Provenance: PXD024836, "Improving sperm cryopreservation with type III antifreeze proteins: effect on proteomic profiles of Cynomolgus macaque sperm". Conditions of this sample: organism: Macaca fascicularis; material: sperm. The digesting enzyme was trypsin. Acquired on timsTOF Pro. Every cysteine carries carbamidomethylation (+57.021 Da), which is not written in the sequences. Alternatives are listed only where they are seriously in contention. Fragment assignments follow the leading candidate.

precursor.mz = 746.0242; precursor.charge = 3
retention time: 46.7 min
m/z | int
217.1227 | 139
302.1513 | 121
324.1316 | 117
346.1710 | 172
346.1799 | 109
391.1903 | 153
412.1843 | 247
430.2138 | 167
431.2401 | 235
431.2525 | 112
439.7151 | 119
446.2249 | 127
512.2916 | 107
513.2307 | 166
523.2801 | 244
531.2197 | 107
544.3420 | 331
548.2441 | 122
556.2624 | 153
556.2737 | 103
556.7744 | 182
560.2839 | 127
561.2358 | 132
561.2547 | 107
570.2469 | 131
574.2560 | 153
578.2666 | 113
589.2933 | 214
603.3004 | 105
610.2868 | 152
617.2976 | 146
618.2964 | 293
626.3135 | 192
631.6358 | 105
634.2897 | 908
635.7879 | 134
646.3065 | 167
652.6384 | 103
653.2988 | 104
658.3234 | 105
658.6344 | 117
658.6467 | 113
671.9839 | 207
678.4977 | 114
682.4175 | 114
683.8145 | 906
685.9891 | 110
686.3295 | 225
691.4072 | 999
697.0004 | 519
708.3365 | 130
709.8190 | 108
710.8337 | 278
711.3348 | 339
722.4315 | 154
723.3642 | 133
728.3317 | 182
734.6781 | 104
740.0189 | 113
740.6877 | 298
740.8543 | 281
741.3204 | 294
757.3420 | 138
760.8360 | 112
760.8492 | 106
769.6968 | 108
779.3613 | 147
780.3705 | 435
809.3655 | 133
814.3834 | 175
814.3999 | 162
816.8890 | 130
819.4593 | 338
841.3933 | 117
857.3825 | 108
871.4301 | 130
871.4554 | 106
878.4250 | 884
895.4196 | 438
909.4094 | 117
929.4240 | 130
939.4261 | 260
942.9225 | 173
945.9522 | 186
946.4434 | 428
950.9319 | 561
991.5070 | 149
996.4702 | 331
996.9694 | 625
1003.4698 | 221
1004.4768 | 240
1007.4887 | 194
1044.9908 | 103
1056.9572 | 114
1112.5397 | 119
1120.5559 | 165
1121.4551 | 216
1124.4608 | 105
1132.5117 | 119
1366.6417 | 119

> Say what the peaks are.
{"y4": 523.2801, "y9": 946.4434, "y10": 1003.4698, "y11": 1132.5117, "y13": 1366.6417, "y13++": 683.8145, "y16++": 895.4196, "y17++": 945.9522, "y18++": 996.4702, "y19++": 1044.9908, "y19+++": 697.0004, "b3": 346.1799, "b5": 610.2868, "b6": 757.3420, "b10++": 617.2976, "b16++": 857.3825, "y9-NH3": 929.4240, "precursor-H2O+++": 740.0189, "y18++ isotope": 996.9694, "y10 isotope": 1004.4768}

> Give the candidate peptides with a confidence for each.
FPTTYFIPHEGPGPGDYNVK (prob. 99%)